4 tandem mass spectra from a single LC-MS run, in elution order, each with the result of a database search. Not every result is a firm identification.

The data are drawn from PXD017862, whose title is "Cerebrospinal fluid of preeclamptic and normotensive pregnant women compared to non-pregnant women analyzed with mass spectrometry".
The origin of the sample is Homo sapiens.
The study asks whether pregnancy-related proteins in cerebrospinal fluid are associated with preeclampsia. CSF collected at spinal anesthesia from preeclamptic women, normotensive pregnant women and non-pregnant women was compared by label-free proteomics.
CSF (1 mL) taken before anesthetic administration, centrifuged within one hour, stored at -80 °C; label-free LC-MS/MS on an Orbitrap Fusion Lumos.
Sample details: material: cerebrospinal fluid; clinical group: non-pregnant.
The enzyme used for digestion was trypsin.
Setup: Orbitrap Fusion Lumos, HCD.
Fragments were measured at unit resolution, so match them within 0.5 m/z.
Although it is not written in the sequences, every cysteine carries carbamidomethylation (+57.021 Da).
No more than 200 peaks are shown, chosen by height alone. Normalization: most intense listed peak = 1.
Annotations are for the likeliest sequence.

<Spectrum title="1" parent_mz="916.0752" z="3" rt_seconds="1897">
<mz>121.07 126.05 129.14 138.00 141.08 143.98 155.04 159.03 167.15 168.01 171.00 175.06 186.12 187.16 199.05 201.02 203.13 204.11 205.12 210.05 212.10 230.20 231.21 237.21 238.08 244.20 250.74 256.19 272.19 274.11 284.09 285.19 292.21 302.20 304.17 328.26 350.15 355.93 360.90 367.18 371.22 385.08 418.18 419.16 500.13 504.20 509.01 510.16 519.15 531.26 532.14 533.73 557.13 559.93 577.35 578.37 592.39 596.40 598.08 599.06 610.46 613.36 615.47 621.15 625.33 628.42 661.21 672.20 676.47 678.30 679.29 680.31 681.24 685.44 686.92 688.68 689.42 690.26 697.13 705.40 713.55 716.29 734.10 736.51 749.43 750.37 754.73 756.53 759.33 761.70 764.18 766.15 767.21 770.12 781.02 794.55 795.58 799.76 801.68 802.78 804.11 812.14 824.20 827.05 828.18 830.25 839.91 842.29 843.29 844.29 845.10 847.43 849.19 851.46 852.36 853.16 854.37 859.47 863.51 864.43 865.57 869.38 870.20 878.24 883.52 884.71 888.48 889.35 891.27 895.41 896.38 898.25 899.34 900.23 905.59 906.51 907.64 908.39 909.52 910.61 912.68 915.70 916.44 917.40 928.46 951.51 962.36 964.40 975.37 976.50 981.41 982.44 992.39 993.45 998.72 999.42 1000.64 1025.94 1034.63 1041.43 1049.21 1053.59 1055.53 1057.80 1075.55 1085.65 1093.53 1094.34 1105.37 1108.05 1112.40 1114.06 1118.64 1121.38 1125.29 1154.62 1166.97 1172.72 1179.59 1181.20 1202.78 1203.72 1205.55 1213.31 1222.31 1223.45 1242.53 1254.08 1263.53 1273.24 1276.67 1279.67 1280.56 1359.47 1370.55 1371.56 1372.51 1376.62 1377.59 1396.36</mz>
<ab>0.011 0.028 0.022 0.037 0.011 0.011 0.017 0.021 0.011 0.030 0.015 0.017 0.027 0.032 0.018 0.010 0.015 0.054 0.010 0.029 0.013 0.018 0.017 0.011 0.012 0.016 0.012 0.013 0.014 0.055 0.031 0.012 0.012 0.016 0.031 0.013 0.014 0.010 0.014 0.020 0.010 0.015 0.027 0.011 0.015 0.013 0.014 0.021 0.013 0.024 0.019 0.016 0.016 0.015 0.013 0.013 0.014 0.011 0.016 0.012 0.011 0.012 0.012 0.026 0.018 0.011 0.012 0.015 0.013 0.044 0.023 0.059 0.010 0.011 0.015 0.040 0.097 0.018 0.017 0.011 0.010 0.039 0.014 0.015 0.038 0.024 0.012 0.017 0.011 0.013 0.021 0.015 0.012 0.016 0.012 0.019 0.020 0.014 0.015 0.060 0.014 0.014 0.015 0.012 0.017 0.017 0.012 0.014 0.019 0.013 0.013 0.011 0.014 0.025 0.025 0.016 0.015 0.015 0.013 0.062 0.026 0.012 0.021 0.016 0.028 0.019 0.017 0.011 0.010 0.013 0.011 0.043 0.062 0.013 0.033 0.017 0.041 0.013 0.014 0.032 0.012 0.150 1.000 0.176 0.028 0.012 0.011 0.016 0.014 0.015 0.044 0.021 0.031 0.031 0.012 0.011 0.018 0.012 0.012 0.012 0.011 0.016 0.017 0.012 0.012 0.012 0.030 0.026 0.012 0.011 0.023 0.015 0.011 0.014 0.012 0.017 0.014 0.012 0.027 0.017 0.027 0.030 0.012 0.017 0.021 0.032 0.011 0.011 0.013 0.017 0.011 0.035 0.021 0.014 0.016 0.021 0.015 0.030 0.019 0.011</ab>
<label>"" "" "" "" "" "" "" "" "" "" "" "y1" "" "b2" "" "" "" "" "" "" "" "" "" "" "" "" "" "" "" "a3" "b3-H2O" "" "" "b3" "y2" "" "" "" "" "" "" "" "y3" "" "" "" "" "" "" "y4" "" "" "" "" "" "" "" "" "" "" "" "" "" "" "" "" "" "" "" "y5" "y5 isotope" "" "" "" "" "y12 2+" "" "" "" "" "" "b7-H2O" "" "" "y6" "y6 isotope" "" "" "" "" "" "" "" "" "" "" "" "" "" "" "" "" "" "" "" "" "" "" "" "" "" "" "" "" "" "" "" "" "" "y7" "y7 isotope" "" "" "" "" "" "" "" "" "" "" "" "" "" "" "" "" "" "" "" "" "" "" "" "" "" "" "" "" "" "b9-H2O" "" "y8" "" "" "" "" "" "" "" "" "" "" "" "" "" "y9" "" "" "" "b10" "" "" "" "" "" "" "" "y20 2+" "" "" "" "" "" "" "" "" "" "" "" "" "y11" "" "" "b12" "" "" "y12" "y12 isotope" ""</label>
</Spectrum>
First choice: GEDSSEEKHLEEPGETQN[+0.9840]AFLNER (0.95)

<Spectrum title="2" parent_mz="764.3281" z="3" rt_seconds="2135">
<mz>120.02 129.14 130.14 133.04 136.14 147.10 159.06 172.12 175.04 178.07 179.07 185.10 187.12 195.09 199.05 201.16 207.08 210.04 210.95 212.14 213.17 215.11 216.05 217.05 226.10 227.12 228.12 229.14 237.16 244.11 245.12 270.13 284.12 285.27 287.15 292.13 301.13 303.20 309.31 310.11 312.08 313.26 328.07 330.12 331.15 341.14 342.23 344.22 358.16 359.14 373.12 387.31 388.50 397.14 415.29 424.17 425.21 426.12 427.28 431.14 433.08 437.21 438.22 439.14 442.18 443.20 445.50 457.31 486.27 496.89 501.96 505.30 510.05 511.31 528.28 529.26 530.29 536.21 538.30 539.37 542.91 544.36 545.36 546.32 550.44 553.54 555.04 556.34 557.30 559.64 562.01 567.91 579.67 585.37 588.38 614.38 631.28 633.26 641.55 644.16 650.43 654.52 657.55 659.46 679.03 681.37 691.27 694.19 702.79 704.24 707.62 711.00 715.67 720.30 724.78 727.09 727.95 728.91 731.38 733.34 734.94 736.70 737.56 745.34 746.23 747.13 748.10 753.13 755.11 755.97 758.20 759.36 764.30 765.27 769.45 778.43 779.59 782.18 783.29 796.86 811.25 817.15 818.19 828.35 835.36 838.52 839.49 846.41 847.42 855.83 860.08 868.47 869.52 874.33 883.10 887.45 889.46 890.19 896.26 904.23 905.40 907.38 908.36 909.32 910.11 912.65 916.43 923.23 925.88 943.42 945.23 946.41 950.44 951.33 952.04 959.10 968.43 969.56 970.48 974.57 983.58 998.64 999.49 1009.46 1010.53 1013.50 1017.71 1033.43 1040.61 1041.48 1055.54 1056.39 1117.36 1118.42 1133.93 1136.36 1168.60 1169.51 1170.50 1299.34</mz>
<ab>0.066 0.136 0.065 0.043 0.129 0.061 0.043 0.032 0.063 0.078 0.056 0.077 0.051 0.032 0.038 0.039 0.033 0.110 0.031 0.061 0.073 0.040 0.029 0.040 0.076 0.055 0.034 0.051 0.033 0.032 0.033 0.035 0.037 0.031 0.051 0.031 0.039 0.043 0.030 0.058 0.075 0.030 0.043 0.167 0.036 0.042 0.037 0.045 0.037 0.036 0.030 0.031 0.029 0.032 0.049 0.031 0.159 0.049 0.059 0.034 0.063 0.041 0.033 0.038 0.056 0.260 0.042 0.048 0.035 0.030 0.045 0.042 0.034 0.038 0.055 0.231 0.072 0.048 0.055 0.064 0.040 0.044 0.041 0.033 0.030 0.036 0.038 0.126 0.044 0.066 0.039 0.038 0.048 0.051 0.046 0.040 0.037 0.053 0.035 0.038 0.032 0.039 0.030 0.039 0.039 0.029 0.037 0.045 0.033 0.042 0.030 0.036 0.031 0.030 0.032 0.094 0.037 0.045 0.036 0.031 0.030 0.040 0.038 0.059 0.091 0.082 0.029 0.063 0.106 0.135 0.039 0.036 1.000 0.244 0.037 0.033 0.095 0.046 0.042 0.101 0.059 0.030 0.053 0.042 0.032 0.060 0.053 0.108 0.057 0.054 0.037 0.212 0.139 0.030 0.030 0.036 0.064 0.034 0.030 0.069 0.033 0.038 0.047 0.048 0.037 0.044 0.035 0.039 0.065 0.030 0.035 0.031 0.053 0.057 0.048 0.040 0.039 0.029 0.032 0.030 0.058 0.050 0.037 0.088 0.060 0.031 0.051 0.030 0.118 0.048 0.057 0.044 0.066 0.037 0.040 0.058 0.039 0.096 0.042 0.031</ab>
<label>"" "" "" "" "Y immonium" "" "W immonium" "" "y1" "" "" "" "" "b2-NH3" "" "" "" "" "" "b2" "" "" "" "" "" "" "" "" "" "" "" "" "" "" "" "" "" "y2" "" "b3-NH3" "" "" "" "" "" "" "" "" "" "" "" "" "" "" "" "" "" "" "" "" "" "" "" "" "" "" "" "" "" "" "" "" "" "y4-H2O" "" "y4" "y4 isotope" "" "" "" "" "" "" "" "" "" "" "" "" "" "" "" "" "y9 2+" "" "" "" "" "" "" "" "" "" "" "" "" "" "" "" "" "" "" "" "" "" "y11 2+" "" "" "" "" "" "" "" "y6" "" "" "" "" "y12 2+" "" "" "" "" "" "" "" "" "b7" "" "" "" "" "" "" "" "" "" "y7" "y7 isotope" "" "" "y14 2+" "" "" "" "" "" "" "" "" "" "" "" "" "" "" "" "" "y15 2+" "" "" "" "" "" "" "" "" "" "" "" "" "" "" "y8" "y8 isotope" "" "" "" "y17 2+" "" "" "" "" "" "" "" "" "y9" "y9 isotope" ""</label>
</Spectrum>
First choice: NPDNDPQ[+0.9840]GPWCYTTDPEKR (0.65) or N[+0.9840]PDNDPQGPWCYTTDPEKR (0.15) or NPDN[+0.9840]DPQGPWCYTTDPEKR (0.10)
These differ only in where the modification sits.

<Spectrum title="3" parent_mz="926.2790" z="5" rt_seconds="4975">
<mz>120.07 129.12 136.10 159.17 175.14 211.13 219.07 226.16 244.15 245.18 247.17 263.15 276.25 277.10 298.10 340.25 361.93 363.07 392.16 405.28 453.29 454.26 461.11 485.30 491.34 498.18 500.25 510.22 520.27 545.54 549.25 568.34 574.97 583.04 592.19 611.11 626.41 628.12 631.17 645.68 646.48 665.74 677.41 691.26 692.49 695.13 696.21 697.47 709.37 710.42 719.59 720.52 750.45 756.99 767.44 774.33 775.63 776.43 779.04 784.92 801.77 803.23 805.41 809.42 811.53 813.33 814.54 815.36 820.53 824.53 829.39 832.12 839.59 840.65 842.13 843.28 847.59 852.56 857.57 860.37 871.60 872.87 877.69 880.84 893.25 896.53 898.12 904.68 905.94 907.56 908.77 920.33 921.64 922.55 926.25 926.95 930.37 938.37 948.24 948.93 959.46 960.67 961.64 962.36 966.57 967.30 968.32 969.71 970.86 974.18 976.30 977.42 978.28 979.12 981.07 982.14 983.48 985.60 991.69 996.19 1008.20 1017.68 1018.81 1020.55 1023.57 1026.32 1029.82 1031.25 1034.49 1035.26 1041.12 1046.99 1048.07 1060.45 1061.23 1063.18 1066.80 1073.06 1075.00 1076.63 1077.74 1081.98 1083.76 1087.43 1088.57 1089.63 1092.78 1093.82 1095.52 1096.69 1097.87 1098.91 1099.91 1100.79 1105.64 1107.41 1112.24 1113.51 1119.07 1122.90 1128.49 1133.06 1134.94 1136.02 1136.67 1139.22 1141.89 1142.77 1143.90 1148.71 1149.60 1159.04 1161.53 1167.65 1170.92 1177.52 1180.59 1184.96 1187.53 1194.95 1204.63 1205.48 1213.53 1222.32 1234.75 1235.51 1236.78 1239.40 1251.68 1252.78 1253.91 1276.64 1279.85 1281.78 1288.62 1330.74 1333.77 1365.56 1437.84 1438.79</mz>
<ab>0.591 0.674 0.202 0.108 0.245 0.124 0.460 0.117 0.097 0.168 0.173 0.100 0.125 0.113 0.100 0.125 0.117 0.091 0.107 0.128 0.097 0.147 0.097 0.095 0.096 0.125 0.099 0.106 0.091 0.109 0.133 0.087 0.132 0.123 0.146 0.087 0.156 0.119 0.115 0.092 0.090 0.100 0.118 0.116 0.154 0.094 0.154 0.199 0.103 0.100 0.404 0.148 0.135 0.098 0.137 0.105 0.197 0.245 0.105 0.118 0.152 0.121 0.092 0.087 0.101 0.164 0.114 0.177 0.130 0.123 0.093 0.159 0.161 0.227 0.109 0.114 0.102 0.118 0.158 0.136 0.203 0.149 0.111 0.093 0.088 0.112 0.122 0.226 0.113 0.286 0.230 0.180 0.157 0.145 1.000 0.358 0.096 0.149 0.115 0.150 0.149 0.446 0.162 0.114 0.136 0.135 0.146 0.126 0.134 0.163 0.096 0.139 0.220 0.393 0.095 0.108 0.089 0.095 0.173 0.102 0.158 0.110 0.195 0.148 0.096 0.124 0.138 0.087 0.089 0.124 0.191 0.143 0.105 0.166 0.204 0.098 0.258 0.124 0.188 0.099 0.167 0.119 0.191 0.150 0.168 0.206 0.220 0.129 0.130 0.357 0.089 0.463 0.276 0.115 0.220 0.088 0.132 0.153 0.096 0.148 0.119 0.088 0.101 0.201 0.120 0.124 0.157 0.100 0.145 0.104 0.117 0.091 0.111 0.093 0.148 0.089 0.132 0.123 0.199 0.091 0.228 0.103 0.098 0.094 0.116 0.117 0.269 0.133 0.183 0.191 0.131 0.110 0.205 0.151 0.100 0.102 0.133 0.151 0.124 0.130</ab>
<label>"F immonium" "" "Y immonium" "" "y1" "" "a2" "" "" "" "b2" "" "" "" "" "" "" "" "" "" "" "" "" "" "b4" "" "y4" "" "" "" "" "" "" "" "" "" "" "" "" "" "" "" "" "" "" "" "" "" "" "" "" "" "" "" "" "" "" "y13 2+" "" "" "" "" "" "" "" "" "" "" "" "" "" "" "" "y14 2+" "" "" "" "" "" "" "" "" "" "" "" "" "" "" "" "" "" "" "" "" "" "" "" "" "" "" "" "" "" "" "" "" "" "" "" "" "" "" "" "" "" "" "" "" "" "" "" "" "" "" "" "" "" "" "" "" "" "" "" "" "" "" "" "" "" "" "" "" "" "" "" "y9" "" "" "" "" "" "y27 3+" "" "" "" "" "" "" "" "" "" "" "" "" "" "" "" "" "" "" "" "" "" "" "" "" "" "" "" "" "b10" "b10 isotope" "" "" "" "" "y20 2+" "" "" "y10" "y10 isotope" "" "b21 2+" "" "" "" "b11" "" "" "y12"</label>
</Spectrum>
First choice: VFDEFKPLVEEPQNLIKQNCELFEQLGEYKFQ[+0.9840]NALLVR with an M+1 precursor (0.65) or VFDEFKPLVEEPQNLIKQ[+0.9840]NCELFEQLGEYKFQNALLVR with an M+1 precursor (0.15) or other (0.20)

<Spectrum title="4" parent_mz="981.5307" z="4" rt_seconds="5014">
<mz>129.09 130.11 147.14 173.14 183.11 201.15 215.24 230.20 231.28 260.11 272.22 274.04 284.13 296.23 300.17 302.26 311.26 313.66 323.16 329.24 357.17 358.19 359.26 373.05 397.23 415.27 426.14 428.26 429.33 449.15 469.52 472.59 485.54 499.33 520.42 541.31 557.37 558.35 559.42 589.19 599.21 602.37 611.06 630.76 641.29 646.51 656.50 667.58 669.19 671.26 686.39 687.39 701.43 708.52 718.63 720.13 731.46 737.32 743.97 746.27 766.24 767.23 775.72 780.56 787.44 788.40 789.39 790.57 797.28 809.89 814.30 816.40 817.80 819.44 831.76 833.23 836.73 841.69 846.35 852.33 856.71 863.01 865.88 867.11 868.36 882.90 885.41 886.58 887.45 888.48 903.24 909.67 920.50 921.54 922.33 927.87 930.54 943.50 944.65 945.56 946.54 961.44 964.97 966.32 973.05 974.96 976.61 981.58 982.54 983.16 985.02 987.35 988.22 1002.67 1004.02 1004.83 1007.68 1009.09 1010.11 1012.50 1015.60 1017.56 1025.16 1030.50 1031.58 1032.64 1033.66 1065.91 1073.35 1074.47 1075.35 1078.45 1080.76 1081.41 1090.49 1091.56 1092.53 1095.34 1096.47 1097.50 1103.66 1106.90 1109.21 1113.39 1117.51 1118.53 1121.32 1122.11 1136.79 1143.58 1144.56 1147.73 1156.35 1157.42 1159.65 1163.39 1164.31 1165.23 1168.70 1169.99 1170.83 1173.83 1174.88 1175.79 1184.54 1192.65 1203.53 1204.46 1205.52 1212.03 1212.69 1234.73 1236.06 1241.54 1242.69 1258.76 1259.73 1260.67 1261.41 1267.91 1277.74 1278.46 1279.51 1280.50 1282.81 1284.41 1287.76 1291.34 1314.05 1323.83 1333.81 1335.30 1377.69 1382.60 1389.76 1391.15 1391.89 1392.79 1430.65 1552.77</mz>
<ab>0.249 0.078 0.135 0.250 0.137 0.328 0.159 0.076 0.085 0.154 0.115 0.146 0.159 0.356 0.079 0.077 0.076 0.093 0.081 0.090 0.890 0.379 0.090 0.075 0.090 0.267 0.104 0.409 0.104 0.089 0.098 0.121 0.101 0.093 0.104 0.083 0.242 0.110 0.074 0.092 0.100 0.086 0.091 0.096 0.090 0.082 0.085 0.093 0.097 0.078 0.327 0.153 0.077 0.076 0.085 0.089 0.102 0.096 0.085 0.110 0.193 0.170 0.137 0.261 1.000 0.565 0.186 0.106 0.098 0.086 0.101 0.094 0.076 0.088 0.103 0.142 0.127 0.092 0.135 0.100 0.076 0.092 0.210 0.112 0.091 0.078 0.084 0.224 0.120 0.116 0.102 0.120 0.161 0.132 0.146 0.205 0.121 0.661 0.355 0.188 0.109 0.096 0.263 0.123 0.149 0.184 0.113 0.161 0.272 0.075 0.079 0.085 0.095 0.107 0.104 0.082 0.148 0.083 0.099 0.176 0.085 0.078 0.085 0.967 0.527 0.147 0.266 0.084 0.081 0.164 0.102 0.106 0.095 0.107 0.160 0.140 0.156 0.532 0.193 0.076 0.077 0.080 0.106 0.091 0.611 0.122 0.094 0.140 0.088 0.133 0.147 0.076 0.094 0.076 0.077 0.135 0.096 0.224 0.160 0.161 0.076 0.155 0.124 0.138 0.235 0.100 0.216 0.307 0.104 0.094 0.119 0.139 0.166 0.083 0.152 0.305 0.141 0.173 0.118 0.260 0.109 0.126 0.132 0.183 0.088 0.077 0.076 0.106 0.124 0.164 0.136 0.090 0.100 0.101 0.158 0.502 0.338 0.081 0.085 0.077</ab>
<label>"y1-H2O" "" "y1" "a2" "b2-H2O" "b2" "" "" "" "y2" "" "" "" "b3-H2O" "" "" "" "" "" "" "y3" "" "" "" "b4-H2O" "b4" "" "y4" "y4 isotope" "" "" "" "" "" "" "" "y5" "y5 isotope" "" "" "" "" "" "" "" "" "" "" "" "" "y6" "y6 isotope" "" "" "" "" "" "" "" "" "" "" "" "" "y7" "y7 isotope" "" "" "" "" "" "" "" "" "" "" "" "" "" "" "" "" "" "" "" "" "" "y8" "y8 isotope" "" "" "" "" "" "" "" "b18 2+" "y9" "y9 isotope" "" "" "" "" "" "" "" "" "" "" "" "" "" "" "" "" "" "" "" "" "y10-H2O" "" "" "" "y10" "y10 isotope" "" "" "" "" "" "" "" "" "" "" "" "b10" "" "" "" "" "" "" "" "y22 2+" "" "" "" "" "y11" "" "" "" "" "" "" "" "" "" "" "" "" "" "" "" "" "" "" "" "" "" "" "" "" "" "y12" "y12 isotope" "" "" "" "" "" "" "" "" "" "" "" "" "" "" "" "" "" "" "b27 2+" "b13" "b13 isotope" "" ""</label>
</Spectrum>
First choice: LSITGTYDLKSVLGQLGITKVFSN[+0.9840]GADLSGVTEEAPLK (0.50) or LSITGTYDLKSVLGQLGITKVFSNGADLSGVTEEAPLK with an M+1 precursor (0.30) or LSITGTYDLKSVLGQ[+0.9840]LGITKVFSNGADLSGVTEEAPLK (0.15)